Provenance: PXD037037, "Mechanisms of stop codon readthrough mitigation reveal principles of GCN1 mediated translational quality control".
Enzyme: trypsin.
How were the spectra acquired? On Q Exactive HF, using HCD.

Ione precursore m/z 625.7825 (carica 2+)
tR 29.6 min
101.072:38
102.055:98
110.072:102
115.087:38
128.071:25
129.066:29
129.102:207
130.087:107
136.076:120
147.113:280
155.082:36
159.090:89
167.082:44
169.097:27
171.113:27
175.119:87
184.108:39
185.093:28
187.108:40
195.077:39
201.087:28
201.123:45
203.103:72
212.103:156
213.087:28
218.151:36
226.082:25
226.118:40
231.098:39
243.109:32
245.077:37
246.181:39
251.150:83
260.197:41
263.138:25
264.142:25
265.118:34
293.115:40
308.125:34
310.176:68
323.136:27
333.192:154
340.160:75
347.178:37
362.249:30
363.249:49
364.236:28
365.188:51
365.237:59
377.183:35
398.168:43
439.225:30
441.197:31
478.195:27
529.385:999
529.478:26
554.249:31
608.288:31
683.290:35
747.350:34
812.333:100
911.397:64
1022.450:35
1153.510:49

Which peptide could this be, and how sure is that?
PNQVEEDEYK (prob. 99%)

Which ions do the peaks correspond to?
147.113 [y1] | 129.102 [y1-H2O] | 212.103 [b2] | 136.076 [Imm-Y] | 130.087 [y1-NH3] | 812.333 [b7] | 102.055 [Imm-E] | 340.160 [b3] | 310.176 [y2] | 911.397 [y7] | 1153.510 [y9] | 184.108 [a2] | 195.077 [b2-NH3] | 101.072 [Imm-Q] | 1022.450 [y8-NH3] | 683.290 [y5] | 554.249 [y4] | 439.225 [b4] | 323.136 [b3-NH3]

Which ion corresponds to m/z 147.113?
m/z 147.113 corresponds to y1, i.e. the last residue (K), charge 1+.

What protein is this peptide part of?
Endoplasmin homolog (enpl-1, Q22235, Caenorhabditis elegans), residues 326 to 335.

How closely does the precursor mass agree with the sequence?
Computed m/z 625.7804, giving +3.3 ppm error.